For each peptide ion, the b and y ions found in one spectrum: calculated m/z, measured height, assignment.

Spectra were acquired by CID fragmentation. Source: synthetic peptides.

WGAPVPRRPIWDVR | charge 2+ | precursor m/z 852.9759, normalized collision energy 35
244.108 12 b2
274.187 399 y2
315.145 21 b3
389.214 34 y3
412.198 23 b4
460.764 13 b8++
471.269 21 y7++
509.291 20 b9++
511.266 52 b5
549.320 22 y8++
575.294 34 y4
608.319 48 b6
647.381 41 y10++
658.872 17 b11++
688.378 52 y5
695.907 63 y11++
716.386 999 b12++
731.425 51 y12++
759.936 39 y13++
764.420 116 b7
765.920 434 b13++
785.430 190 y6
920.521 123 b8
941.532 47 y7
1017.574 4 b9
1097.633 10 y8
1130.658 21 b10
1194.685 4 y9
1293.754 5 y10
1316.737 44 b11
1390.807 84 y11
1431.764 682 b12
1461.844 8 y12
1530.833 74 b13

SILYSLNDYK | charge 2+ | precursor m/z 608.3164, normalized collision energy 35
201.123 230 b2
310.176 107 y2
314.207 308 b3
370.185 7 y6++
425.203 62 y3
477.271 203 b4
508.258 655 y8++
539.246 176 y4
564.303 93 b5
652.330 146 y5
677.387 59 b6
739.362 700 y6
791.430 28 b7
902.425 867 y7
906.457 113 b8
1015.509 999 y8
1069.520 45 b9
1128.594 1 y9

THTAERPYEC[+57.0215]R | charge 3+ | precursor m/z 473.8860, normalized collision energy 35
168.078 2 y2++
175.119 3 y1
239.114 285 b2
314.131 1 y4++
335.150 61 y2
340.162 65 b3
348.675 24 b6++
362.658 11 y5++
397.201 2 b7++
411.199 49 b4
440.708 250 y6++
464.192 10 y3
478.733 1 b8++
505.230 29 y7++
540.748 305 y8++
543.254 37 b9++
591.272 999 y9++
623.269 11 b10++
627.255 2 y4
659.802 9 y10++
696.342 3 b6
724.308 33 y5

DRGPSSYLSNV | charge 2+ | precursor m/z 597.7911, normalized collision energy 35
232.129 151 y2
257.124 14 b5++
272.135 60 b2
319.161 303 y3
329.157 29 b3
382.172 19 b7++
426.210 14 b4
432.245 161 y4
438.714 253 b8++
482.230 125 b9++
513.242 139 b5
539.252 315 b10++
540.278 983 y10++
600.274 3 b6
682.341 61 y6
763.337 383 b7
769.373 9 y7
866.425 22 y8
876.421 999 b8
923.447 97 y9
963.453 512 b9
1077.496 61 b10
1079.548 95 y10

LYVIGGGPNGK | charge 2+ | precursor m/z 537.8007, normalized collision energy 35
204.134 19 y2
277.155 531 b2
293.651 1 y7++
318.177 3 y3
350.193 4 y8++
376.223 533 b3
399.727 92 y9++
415.230 39 y4
472.251 87 y5
481.259 33 y10++
489.307 323 b4
529.273 390 y6
546.329 53 b5
586.294 999 y7
603.350 56 b6
660.372 33 b7
699.378 800 y8
757.424 3 b8
798.447 794 y9
871.467 43 b9
928.489 13 b10
961.510 19 y10